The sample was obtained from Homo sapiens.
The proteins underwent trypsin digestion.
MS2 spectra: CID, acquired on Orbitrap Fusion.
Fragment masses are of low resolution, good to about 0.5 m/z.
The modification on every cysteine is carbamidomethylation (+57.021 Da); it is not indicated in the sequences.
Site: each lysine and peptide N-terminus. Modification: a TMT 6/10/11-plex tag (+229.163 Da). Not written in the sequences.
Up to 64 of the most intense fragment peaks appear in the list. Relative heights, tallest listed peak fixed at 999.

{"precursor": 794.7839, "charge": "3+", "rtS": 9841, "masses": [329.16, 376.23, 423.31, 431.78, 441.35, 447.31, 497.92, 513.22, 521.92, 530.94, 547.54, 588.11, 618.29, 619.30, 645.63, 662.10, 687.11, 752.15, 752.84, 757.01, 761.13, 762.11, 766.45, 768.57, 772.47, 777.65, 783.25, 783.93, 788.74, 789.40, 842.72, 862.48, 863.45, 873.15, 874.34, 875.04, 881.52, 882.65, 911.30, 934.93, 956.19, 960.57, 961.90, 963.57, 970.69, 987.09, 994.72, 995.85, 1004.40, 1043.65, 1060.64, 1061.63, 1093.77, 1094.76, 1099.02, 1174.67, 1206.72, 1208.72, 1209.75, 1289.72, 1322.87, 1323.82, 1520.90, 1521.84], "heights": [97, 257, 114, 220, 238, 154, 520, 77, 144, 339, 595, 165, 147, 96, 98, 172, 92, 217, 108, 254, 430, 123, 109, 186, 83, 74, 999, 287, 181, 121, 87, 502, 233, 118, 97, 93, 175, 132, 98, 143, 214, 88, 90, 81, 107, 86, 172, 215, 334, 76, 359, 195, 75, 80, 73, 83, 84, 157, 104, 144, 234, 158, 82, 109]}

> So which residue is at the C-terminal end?
It is lysine (K).

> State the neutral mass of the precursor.
Neutral mass = 3 × (m/z − 1.00728) = 2381.330 Da.

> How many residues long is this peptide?
19 residues in total.

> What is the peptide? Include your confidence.
VPSPSALLVDNPTPFGNAK - 99%

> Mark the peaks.
376.23 y1, 447.31 y2, 618.29 y4, 862.48 y6, 431.78 y6^2+, 963.57 y7, 1060.64 y8, 530.94 y8^2+, 1174.67 y9, 588.11 y9^2+, 1289.72 y10, 645.63 y10^2+, 329.16 b1, 513.22 b3, 768.57 b6, 881.52 b7, 994.72 b8, 497.92 b8^2+, 1093.77 b9, 547.54 b9^2+, 1208.72 b10, 1322.87 b11, 662.10 b11^2+, 1520.90 b13, 761.13 b13^2+, 1004.40 b18^2+, 1043.65 y8-NH3, 863.45 y6 M+1, 1061.63 y8 M+1, 1209.75 b10 M+1, 1323.82 b11 M+1

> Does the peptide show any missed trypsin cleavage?
None.

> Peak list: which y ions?
y1, y2, y4, y6, y7, y8, y9 and y10.

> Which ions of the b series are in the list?
b1, b3, b6, b7, b8, b9, b10, b11, b13 and b18.

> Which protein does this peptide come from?
SH3 domain-binding protein 4 (SH3BP4, Q9P0V3), residues 40 to 58.